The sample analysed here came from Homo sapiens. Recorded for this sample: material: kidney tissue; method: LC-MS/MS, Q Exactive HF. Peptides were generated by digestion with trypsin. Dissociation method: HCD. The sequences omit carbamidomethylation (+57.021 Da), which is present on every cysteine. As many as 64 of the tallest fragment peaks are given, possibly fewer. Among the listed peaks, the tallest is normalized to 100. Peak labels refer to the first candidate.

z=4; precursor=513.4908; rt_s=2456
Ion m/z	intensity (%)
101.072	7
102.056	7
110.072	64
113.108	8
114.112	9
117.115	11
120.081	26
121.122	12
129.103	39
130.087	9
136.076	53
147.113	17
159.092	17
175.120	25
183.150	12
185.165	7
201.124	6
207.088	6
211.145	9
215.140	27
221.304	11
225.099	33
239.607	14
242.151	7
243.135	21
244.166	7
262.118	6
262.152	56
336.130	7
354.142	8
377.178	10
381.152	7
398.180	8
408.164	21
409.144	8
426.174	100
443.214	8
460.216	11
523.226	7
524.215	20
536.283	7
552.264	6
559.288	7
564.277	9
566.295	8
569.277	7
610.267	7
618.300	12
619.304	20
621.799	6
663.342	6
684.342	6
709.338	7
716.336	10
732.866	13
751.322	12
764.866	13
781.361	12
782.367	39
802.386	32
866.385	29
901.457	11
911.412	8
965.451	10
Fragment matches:
175.12,y1 +R
262.15,y2 +S
377.18,y3 +D
524.22,y4 +M[Oxidation]
866.39,y7 +GWV
965.45,y8 +V
716.34,y12²⁺
764.87,y13²⁺ +P
225.10,b2 +HS
426.17,b4 +SN
523.23,b5 +P
262.12,b5²⁺
621.80,b12²⁺
460.22,y4-CH4SO
559.29,y5-CH4SO
802.39,y7-CH4SO
901.46,y8-CH4SO
684.34,y12-CH4SO²⁺
732.87,y13-CH4SO²⁺
207.09,b2-H2O
408.16,b4-H2O
409.14,b4-NH3
398.18,a4
183.15,internal PL-CO
211.15,internal PL
215.14,internal LE-CO
243.14,internal LE
336.13,internal ESH-H2O
354.14,internal ESH
564.28,internal PLESH
102.06,immonium E
110.07,immonium H
159.09,immonium W
ID: HSSNPPLESHVGWVM[Oxidation]DSR [99%]
Molecular formula: C87H131N27O29S
Calculated mass: 2049.9327 Da
Explained intensity: 61%
Protein match: La-related protein 1 (LARP1, Q6PKG0)
Residues: 822-839